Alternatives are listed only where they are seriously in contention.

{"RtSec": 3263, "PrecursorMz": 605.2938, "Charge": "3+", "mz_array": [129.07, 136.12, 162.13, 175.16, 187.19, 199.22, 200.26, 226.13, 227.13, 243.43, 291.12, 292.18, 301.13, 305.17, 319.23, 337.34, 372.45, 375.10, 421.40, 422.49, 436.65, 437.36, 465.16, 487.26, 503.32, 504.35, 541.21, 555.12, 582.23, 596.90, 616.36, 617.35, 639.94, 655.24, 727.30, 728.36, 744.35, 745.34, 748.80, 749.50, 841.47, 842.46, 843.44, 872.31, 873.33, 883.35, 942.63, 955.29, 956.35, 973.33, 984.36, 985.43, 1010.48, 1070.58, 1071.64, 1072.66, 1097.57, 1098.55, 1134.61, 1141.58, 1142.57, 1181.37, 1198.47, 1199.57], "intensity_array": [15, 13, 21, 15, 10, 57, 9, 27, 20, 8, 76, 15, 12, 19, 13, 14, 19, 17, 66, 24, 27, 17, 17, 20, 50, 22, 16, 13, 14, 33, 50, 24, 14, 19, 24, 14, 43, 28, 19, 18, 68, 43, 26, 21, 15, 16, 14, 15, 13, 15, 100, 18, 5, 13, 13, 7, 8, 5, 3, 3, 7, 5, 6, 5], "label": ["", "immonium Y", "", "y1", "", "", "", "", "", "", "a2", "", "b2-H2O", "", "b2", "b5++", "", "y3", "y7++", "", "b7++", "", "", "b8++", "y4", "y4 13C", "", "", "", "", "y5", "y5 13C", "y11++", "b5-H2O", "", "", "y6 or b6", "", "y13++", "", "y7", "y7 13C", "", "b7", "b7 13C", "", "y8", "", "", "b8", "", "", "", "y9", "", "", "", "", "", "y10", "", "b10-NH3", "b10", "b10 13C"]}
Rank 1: (+26)-EYGC(cam)HAQTPQIQSIR - tentative, 40%
Precursor neutral mass: 1812.860 Da

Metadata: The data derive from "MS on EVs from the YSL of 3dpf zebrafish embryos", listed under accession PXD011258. In terms of species, the sample is from Danio rerio. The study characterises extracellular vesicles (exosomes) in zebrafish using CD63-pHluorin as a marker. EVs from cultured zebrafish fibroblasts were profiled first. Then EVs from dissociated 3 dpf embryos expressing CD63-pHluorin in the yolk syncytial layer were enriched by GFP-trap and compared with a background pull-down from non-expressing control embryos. Sample conditions: material: extracellular vesicles. For digestion, trypsin was used. MS instrument: LTQ Orbitrap | fragmentation: HCD. Fragment m/z values are accurate only to about 0.5.